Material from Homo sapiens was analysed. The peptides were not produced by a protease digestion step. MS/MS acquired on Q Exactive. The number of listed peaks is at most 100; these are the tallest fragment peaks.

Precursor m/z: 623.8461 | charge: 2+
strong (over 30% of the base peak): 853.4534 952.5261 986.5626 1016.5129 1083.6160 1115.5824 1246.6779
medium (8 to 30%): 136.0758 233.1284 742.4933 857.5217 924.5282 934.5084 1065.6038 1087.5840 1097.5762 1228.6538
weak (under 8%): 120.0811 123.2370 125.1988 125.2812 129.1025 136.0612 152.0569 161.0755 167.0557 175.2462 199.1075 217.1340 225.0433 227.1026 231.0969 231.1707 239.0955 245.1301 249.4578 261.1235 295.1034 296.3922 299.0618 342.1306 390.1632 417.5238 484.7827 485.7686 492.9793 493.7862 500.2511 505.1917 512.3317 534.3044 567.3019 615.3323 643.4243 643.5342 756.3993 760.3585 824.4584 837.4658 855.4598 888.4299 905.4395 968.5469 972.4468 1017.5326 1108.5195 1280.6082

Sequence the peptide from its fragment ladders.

Since the precursor at m/z 623.8461 has charge 2+, its neutral mass is 1245.678 Da.

The y series goes from the C-terminus, and its starting value is water plus a proton (19.018):
y2 231.1707: +212.1529 = tentatively L/I + V, order unknown
y? 643.4243: +412.2536 = an unread stretch
y? 742.4933: +99.0690 = V
y? 857.5217: +115.0284 = D
y? 986.5626: +129.0409 = E
y? 1083.6160: +97.0534 = P
From the final y ion to the full peptide (MH+): 163.07 = Y

The b ions, taken from the N-terminus, build up from a proton (1.007):
b2 261.1235: +260.1162 = tentatively L/I + M(+15.99), or P + Y, order unknown
b3 390.1632: +129.0397 = E
b4 505.1917: +115.0285 = D
b6 760.3585: +255.1668 = tentatively R + V, order unknown
b7 888.4299: +128.0714 = Q
b8 1016.5129: +128.0830 = K
b9 1115.5824: +99.0695 = V
MH+ - H2O - last b ion: 113.09 = L/I

Joining the ladders at b 760.3585 and y 643.4243: 156.09 = R

It matches YPEDVRQKVL, which is 1245.672 Da by calculation. The steps do not tell L from I, so the letters chosen there are not shown by the ladders.

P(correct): 0.99
Fragment annotation: y2 at 231.1707; y5 at 643.4243; y6 at 742.4933; y7 at 857.5217; y8 at 986.5626; y8++ at 493.7862; y9 at 1083.6160; b2 at 261.1235; b3 at 390.1632; b4 at 505.1917; b6 at 760.3585; b7 at 888.4299; b8 at 1016.5129; b9 at 1115.5824; y8-H2O at 968.5469; y8-H2O++ at 484.7827; y9-H2O at 1065.6038; b8-NH3++ at 500.2511; b9-H2O at 1097.5762; a2 at 233.1284; a9 at 1087.5840; p-NH3++ at 615.3323; p at 1246.6779; int. PE-CO at 199.1075; int. PE at 227.1026; int. PED at 342.1306; int. VRQK at 512.3317; imm Y at 136.0758